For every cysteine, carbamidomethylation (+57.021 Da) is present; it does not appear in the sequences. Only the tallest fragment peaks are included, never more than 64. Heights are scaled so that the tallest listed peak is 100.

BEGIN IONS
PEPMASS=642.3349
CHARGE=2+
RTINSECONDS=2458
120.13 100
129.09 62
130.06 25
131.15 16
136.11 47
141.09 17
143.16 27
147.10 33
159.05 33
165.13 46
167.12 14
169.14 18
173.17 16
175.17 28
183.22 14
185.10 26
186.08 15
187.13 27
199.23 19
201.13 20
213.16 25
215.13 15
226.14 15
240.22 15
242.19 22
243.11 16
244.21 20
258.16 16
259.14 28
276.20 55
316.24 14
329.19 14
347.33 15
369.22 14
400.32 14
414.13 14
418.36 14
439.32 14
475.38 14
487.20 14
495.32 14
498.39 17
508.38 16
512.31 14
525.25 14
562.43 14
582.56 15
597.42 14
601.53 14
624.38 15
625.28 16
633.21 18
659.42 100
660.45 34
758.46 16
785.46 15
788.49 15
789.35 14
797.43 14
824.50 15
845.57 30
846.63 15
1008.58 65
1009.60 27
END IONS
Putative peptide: FQYSVPSGASLK, near certain
Modified residues: none
Theoretical neutral mass: 1282.6558 Da
Error: -0.4 ppm
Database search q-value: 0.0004
Species: Exaiptasia diaphana
Stretches of unproven order: F1-Q2, S10-L11
Fragment ions: 129.09 -> y1-H2O | 136.11 -> immonium Y | 147.10 -> y1 | 242.19 -> y2-H2O | 258.16 -> b2-H2O | 259.14 -> b2-NH3 | 276.20 -> b2 | 347.33 -> y3 | 400.32 -> y4-H2O | 418.36 -> y4 | 439.32 -> b3 | 475.38 -> y5 | 562.43 -> y6 | 597.42 -> a5 | 625.28 -> b5 | 659.42 -> y7 | 660.45 -> y7 iso1 | 758.46 -> y8 | 845.57 -> y9 | 846.63 -> y9 iso1 | 1008.58 -> y10 | 1009.60 -> y10 iso1

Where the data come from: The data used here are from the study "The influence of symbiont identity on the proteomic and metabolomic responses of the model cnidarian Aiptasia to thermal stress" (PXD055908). Sampled organism(s): Exaiptasia diaphana. Sample details: material: host tissue fraction (symbionts removed). Enzyme used for proteolysis: trypsin. Acquisition: HCD on Orbitrap Fusion Lumos. Fragment tolerance: 0.5 m/z.